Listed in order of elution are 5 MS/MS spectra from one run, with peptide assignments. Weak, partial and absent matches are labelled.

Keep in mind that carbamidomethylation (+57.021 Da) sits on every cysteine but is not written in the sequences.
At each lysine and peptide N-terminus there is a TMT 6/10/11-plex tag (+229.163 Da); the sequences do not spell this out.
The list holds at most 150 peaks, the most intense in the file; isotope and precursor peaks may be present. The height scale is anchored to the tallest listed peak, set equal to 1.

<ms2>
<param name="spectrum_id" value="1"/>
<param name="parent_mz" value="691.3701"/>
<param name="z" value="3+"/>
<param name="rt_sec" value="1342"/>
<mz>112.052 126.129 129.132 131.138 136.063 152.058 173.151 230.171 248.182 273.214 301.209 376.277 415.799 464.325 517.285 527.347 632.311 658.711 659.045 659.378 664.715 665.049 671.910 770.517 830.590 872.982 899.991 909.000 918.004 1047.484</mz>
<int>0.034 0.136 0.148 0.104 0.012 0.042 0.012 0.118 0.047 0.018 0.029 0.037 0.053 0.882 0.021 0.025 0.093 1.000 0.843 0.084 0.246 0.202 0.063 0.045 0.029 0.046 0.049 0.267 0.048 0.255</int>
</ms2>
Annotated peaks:
m/z 376.277: y_1
m/z 830.590: y_3
m/z 415.799: y_3^2
m/z 464.325: y_4^2
m/z 301.209: b_1
m/z 517.285: b_3
m/z 632.311: b_4
m/z 527.347: y_6-H3PO4^2
m/z 671.910: y_9-H3PO4^2
m/z 1047.484: b_9-H3PO4
m/z 273.214: a_1
m/z 658.711: precursor-H3PO4^3
m/z 230.171: tag ion
m/z 126.129: reporter ion
m/z 129.132: reporter ion
m/z 131.138: reporter ion
m/z 659.045: precursor-H3PO4^3+i
m/z 659.378: precursor-H3PO4^3+2i
Suggested sequence: ASEDTTSGS[Phospho]PPKK
Chance of being right: 95%

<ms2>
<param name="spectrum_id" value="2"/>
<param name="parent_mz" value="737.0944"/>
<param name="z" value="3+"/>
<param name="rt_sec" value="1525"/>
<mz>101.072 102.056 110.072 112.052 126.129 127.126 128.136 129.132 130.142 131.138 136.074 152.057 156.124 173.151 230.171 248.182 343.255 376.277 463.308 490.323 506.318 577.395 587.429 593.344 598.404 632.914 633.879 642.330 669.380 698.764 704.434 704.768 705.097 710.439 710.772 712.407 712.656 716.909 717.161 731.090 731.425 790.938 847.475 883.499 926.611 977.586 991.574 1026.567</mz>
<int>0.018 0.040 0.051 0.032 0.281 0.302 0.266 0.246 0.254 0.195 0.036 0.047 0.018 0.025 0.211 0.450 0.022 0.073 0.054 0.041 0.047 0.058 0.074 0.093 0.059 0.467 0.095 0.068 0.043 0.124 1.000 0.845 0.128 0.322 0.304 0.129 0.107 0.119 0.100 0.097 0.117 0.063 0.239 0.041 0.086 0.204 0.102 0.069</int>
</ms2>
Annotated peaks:
m/z 376.277: y_1
m/z 463.308: y_2
m/z 847.475: y_6
m/z 642.330: y_9^2
m/z 587.429: b_1
m/z 926.611: b_4
m/z 598.404: b_6^2
m/z 593.344: y_9-H3PO4^2
m/z 632.914: b_7-H3PO4^2
m/z 704.434: precursor-H3PO4^3
m/z 731.090: precursor-H2O^3
m/z 102.056: imm(E)
m/z 230.171: tag ion
m/z 126.129: reporter ion
m/z 127.126: reporter ion
m/z 128.136: reporter ion
m/z 129.132: reporter ion
m/z 130.142: reporter ion
m/z 131.138: reporter ion
m/z 704.768: precursor-H3PO4^3+i
m/z 705.097: precursor-H3PO4^3+2i
m/z 731.425: precursor-H2O^3+i
Suggested sequence: KPLEIRS[Phospho]PSAESK
Chance of being right: 99%

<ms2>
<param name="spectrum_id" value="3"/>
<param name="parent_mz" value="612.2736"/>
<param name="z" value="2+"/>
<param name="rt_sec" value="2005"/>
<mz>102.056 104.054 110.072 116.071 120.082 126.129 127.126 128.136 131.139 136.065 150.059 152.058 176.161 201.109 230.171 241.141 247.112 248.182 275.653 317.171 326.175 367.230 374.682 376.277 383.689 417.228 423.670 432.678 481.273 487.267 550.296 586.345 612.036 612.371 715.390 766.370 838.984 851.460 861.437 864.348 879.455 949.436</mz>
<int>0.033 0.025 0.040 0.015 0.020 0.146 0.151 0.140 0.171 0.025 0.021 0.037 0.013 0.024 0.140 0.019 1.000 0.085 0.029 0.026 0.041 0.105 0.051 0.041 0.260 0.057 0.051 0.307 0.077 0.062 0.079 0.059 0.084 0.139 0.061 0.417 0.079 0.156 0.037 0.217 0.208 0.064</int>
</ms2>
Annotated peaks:
m/z 150.059: y_1
m/z 247.112: y_2
m/z 367.230: b_1
m/z 481.273: b_2
m/z 864.348: b_5
m/z 432.678: b_5^2
m/z 550.296: b_3-H3PO4
m/z 326.175: b_4-H3PO4^2
m/z 766.370: b_5-H3PO4
m/z 383.689: b_5-H3PO4^2
m/z 423.670: b_5-H2O^2
m/z 879.455: b_6-H3PO4
m/z 104.054: imm(M)
m/z 110.072: imm(H)
m/z 230.171: tag ion
m/z 126.129: reporter ion
m/z 127.126: reporter ion
m/z 128.136: reporter ion
m/z 131.139: reporter ion
Suggested sequence: HNS[Phospho]TDLPM
Chance of being right: 95%

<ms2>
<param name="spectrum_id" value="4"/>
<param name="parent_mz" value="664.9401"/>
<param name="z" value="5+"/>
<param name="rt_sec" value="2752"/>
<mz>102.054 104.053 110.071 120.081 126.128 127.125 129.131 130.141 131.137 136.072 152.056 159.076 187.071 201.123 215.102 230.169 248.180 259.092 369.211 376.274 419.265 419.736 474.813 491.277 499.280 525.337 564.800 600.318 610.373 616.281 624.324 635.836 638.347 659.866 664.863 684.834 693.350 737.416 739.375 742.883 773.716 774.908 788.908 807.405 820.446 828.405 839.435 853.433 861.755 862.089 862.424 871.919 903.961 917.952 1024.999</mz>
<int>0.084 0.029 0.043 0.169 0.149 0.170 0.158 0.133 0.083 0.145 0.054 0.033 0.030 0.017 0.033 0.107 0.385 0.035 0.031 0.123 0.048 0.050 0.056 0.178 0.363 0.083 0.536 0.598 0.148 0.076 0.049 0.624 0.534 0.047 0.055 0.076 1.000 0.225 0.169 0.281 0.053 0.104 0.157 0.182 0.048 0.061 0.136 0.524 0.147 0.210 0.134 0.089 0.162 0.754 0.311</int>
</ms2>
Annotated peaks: no assignments
Suggested sequence: unknown

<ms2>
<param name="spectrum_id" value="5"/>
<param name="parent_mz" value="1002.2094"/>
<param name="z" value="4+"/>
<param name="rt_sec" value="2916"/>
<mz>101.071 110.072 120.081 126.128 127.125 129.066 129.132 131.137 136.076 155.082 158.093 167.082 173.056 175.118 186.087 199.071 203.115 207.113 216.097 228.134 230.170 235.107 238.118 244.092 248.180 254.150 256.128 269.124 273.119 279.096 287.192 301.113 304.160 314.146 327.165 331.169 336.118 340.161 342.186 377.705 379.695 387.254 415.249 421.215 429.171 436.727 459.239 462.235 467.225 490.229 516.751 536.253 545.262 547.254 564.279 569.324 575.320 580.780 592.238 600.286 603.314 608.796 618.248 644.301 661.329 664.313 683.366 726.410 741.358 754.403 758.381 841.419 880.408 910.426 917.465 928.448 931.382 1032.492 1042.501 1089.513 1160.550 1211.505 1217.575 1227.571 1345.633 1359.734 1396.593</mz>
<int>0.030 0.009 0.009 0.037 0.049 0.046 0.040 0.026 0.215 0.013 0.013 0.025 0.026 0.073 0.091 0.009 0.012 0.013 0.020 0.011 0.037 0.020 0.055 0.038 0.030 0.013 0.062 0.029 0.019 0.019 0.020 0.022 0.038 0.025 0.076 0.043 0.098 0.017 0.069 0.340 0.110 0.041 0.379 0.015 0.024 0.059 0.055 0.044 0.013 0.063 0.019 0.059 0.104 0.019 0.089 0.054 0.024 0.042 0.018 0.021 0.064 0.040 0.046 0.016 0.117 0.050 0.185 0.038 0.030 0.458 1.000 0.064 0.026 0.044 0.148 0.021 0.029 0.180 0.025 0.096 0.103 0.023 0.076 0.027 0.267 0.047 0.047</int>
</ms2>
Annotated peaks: no assignments
Suggested sequence: no reliable match

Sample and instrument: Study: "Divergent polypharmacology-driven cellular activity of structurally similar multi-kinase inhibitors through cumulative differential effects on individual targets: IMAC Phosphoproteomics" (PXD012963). Species of origin: Homo sapiens. The sample: strain: NCI-H1155; material: cells; health: lung cancer cell line; dose: 1 µM; time: 3 h; extract: IMAC phosphopeptide enrichment; tmt channels: DMSO vehicle, foretinib, cabozantinib (duplicates each). The protease used was trypsin. Spectrometer: Q Exactive.